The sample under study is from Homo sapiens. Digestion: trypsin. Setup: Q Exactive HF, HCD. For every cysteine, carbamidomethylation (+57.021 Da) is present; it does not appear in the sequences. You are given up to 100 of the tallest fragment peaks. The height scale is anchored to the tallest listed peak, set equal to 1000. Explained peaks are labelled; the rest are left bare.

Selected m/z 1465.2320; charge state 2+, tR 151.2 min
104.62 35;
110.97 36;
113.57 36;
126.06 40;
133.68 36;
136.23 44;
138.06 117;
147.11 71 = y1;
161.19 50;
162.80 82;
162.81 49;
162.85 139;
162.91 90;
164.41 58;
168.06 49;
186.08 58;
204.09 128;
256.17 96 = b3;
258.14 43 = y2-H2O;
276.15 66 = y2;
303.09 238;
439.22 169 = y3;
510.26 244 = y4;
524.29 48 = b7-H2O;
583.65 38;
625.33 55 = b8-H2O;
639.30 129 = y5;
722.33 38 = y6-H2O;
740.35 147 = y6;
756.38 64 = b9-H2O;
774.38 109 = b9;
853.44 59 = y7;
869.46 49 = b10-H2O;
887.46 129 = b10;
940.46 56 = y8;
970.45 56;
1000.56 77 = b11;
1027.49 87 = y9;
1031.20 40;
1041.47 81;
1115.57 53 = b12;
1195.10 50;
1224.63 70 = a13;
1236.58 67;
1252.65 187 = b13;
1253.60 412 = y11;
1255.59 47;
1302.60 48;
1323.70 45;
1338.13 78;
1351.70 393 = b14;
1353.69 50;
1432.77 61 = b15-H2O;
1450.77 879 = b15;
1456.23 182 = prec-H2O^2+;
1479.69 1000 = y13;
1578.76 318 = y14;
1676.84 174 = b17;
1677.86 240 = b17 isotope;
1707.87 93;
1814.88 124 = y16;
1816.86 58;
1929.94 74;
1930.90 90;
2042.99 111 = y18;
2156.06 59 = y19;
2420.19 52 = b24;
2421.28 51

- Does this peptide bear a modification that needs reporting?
  None.

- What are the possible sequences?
  AALAGGTTMIIDHVVPEPESSLTEAYEK
Estimated confidence: confident, 99%

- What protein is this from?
  Dihydropyrimidinase-related protein 3 (DPYSL3, Q14195), residues 95 to 122.

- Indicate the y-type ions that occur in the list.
  y1, y2, y3, y4, y5, y6, y7, y8, y9, y11, y13, y14, y16, y18 and y19.

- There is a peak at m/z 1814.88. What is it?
  Identity of m/z 1814.88: y16 - the last 16 residues (HVVPEPESSLTEAYEK), charge 1+.